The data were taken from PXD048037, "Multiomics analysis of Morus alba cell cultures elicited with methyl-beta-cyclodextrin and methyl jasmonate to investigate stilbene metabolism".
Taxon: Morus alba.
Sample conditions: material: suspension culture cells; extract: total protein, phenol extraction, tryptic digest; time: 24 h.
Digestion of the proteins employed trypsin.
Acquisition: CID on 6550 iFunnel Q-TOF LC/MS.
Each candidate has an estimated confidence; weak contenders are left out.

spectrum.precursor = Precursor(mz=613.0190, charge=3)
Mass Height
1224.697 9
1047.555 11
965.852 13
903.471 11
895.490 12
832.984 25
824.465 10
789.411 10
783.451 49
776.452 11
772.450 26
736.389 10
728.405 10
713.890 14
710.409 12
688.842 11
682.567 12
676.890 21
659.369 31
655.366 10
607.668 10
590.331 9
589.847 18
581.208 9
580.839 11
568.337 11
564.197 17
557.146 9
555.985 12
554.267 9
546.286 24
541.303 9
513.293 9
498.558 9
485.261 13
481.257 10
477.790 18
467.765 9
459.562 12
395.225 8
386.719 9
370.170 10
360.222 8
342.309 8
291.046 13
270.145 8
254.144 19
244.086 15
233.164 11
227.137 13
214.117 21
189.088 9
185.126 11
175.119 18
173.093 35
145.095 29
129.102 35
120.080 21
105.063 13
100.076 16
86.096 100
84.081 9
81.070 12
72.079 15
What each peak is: 360.222 y3 +NVK, 546.286 y5 +AD, 659.369 y6 +I, 772.450 y7 +I, 1224.697 y11, 676.890 y12(2+) +K, 783.451 y14(2+) +NV, 832.984 y15(2+) +V, 173.093 b2 +AT, 710.409 b7, 824.465 b8 +N, 589.847 b11(2+) +LQI, 129.102 y1-H2O, 580.839 b11-H2O(2+), 145.095 a2, 185.126 internal-IA, 214.117 internal-VN, 72.079 immonium V, 84.081 immonium K-NH3, 86.096 immonium L/I
Rank 1: ATVNVKPNLQIIADNVK - 90%
Formula: C81H141N23O25
Precursor mass error: -6.4 ppm
Backbone bonds with an ion: 10 of 16
Protein: Protein ABCI7 (L484_023299, W9RZ07)
Position in protein: 399-415